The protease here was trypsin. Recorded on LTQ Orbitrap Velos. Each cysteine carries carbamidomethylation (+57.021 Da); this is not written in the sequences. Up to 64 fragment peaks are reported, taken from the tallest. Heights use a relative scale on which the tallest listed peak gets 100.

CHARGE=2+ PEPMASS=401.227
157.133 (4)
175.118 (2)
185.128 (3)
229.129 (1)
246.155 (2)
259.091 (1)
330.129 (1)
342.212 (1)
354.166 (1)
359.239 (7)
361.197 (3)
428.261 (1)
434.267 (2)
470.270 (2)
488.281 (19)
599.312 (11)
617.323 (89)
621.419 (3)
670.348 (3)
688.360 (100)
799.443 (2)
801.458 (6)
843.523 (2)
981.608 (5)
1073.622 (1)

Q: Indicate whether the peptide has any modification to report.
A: Nope.

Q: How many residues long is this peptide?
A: The peptide has 7 residues.

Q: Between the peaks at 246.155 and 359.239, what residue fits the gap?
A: Gap of 113.084 observed, consistent with residue mass 113.084 for leucine or isoleucine (L/I).

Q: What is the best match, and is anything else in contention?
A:
- LAEEIAR (0.95)

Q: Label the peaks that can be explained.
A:
m/z 157.133: a2
m/z 175.118: y1
m/z 185.128: b2
m/z 229.129: y2-NH3
m/z 246.155: y2
m/z 259.091: int. EE
m/z 330.129: int. AEE
m/z 342.212: y3-NH3
m/z 359.239: y3
m/z 470.270: y4-H2O
m/z 488.281: y4
m/z 599.312: y5-H2O
m/z 617.323: y5
m/z 670.348: y6-H2O
m/z 688.360: y6

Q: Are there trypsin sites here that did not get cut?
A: No.

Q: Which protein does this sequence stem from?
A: Cysteine synthase 1 (LOC112292369, A9TXJ4), residues 191 to 197 (not unique: other genes encoding it, 1).

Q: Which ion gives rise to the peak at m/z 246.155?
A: For m/z 246.155, the assignment is y2: the last 2 residues (AR), charge 1+.